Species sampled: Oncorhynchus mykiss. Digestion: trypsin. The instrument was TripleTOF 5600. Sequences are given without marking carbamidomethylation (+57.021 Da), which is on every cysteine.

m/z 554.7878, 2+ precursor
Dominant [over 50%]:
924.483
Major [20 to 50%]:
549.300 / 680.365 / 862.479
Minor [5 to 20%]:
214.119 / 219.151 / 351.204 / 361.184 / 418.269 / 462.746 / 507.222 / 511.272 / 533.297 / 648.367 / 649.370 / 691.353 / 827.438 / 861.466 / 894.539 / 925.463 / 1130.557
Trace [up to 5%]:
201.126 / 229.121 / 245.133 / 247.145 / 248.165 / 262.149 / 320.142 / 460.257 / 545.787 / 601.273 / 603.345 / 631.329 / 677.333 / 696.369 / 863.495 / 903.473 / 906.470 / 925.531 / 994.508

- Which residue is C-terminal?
  Residue: lysine (K).

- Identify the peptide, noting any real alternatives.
  - SPPFFDGLTK, 0.99

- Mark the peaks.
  [(248.165, "y2"), (418.269, "y4"), (462.746, "y8++"), (511.272, "y9++"), (533.297, "y5"), (545.787, "precursor-H2O++"), (677.333, "PFFDGL internal"), (680.365, "y6"), (827.438, "y7"), (906.470, "y8-H2O"), (924.483, "y8")]

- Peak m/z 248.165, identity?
  It is y2 at m/z 248.165: the last 2 residues (TK), charge 1+.